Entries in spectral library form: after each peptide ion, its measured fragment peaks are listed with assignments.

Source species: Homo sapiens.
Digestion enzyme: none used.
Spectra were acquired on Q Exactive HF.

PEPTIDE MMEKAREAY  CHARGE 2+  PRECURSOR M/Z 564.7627
```text
Mz 84.082 Int 2.9 (immonium K-NH3)
Mz 86.097 Int 1.6
Mz 87.045 Int 1.3
Mz 104.054 Int 5.5 (immonium M)
Mz 110.072 Int 2.8
Mz 129.103 Int 5.5
Mz 136.076 Int 3.5 (immonium Y)
Mz 182.081 Int 3.0 (y1+)
Mz 187.090 Int 7.1
Mz 235.094 Int 6.6 (a2+)
Mz 240.135 Int 2.0
Mz 261.090 Int 1.3
Mz 263.090 Int 1.9 (b2+)
Mz 356.857 Int 1.0
Mz 424.717 Int 2.0 (y7-H2O++)
Mz 438.519 Int 1.0
Mz 473.093 Int 1.1
Mz 476.666 Int 1.3
Mz 496.530 Int 1.1
Mz 529.140 Int 1.4
Mz 547.178 Int 1.4
Mz 547.221 Int 5.5
Mz 607.588 Int 1.5
Mz 609.298 Int 6.6 (y5+)
Mz 737.394 Int 7.8 (y6+)
Mz 866.438 Int 14.6 (y7+)
Mz 997.480 Int 11.1 (y8+)
Mz 1023.053 Int 1.5
Mz 1029.563 Int 20.0
Mz 1031.383 Int 1.4
Mz 1111.609 Int 9.4
Mz 1128.518 Int 13.4 (p+)
Mz 1128.625 Int 100.0
```
Assignment confidence: high, 99%

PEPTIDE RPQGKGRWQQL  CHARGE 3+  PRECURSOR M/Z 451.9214
```text
Mz 101.072 Int 2.0 (immonium Q)
Mz 104.108 Int 1.4
Mz 110.072 Int 2.4
Mz 129.103 Int 4.4
Mz 132.102 Int 6.8 (y1+)
Mz 143.118 Int 1.7
Mz 159.113 Int 3.8
Mz 169.098 Int 1.5
Mz 173.129 Int 1.3
Mz 184.074 Int 1.7
Mz 187.108 Int 2.7
Mz 197.129 Int 1.3
Mz 199.181 Int 3.2
Mz 208.897 Int 2.1
Mz 240.134 Int 2.2
Mz 242.150 Int 1.5 (y2-H2O+)
Mz 243.134 Int 3.2 (y2-NH3+)
Mz 254.162 Int 4.2 (b2+)
Mz 258.145 Int 1.3
Mz 259.123 Int 1.4
Mz 331.675 Int 1.7
Mz 382.221 Int 1.7 (b3+)
Mz 395.707 Int 3.3
Mz 399.223 Int 1.9
Mz 407.240 Int 1.3
Mz 408.554 Int 1.4
Mz 439.242 Int 2.3 (b4+)
Mz 448.184 Int 6.1
Mz 456.269 Int 1.3
Mz 536.284 Int 1.5
Mz 547.253 Int 2.1
Mz 561.326 Int 1.8
Mz 594.811 Int 1.4
Mz 597.834 Int 2.3
Mz 623.316 Int 1.5
Mz 627.304 Int 2.0
Mz 646.321 Int 2.3
Mz 648.359 Int 6.6
Mz 677.349 Int 5.6
Mz 693.353 Int 2.4
Mz 717.357 Int 3.0
Mz 756.345 Int 2.5
Mz 761.440 Int 2.2
Mz 770.397 Int 2.0 (y6-NH3+)
Mz 772.401 Int 2.1
Mz 773.371 Int 5.5
Mz 775.426 Int 6.6
Mz 790.427 Int 2.5
Mz 791.383 Int 28.6
Mz 804.389 Int 7.0
Mz 886.455 Int 7.9
Mz 904.468 Int 100.0
Mz 1066.605 Int 2.8 (a9+)
Mz 1077.572 Int 2.8 (b9-NH3+)
Mz 1094.600 Int 22.7 (b9+)
Mz 1111.623 Int 21.2
Mz 1195.659 Int 6.8
Mz 1205.630 Int 5.7 (b10-NH3+)
Mz 1222.649 Int 12.2 (b10+)
Mz 1240.672 Int 2.0
Mz 1290.712 Int 3.7
Mz 1319.698 Int 9.2
Mz 1336.724 Int 16.9
Mz 1353.750 Int 4.6 (p+)
```
Assignment confidence: high, 99%